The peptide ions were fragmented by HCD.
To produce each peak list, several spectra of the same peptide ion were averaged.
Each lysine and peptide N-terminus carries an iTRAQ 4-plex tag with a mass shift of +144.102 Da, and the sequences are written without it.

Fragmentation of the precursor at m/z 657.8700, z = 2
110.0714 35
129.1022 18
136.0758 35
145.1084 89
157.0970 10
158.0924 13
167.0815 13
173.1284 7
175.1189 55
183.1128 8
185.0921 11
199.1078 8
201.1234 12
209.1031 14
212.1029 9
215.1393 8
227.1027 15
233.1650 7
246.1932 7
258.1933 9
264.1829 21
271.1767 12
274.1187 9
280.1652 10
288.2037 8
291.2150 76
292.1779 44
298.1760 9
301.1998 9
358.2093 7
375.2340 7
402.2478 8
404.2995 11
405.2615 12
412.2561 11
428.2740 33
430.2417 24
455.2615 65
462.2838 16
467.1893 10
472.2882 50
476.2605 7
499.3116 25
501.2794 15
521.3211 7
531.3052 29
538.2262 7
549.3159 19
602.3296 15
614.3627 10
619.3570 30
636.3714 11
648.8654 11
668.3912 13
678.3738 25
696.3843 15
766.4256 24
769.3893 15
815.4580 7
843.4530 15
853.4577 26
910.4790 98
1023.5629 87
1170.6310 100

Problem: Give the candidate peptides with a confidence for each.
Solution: FLGSFFPSLR [99%]

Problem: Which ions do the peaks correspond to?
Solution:
- 910.4790: y8
- 145.1084: intact tag
- 1023.5629: y9
- 455.2615: y4-17
- 175.1189: y1
- 472.2882: y4
- 292.1779: b1
- 619.3570: y5
- 531.3052: b4-18
- 853.4577: y7
- 678.3738: b5-18
- 766.4256: y6
- 264.1829: a1
- 549.3159: b4
- 462.2838: b3
- 696.3843: b5
- 602.3296: y5-17
- 843.4530: b6
- 668.3912: a5
- 167.0815: int(PS-18)
- 158.0924: y1-17
- 405.2615: b2
- 201.1234: int(SL)
- 271.1767: y2-17
- 185.0921: int(PS)
- 648.8654: p-18^2
- 280.1652: int(PSL-18)
- 157.0970: int(PS-28)
- 298.1760: int(PSL)
- 183.1128: int(SL-18)
- 288.2037: y2
- 521.3211: a4
- 815.4580: a6
- 358.2093: y3-17
- 173.1284: int(SL-28)
- 375.2340: y3

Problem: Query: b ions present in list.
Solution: b1, b2, b3, b4, b5 and b6.

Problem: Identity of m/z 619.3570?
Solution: You are looking at y5 at m/z 619.3570, which corresponds to the last 5 residues (FPSLR), charge 1+.

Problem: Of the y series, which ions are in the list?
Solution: y1, y2, y3, y4, y5, y6, y7, y8 and y9.